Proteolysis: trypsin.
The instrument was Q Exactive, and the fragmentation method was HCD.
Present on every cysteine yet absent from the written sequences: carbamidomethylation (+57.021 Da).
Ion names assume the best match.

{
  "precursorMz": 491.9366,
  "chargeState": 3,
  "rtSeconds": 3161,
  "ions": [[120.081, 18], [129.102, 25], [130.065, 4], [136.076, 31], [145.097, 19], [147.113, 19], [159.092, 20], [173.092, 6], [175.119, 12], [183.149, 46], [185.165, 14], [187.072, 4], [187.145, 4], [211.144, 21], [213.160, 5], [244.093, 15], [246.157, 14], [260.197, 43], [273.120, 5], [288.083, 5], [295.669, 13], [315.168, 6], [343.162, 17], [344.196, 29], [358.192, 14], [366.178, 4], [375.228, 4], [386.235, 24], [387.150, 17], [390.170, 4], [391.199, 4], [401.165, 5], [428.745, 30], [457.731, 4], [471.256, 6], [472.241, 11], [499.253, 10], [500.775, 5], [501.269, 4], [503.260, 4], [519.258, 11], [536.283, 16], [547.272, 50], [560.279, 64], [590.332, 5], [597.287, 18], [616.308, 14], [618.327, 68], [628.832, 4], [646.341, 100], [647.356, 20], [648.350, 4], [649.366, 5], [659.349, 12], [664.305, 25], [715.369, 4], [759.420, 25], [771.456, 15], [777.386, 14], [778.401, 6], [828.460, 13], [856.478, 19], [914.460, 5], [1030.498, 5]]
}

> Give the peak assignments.
Imm-F 120.081; y1-H2O 129.102; y1 147.113; PI-CO internal 183.149; IV-CO internal 185.165; DA internal 187.072; PI internal 211.144; IV internal 213.160; DAG internal 244.093; y2 260.197; GDD internal 288.083; KDA internal 315.168; DAGV internal 343.162; b7 2+ 358.192; y3 375.228; VGDD internal 387.150; b3 391.199; GDDI internal 401.165; y8 2+ 428.745; y4-H2O 472.241; b5 519.258; y5 547.272; a6 590.332; PIVGDD internal 597.287; b6 618.327; y6 646.341; b7 715.369; y7 759.420; b8 828.460; y8 856.478

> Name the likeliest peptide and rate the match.
* FKDAGVPIVGDDIK (0.99)

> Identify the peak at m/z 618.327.
m/z 618.327 is due to b6, that is, the first 6 residues (FKDAGV), charge 1+.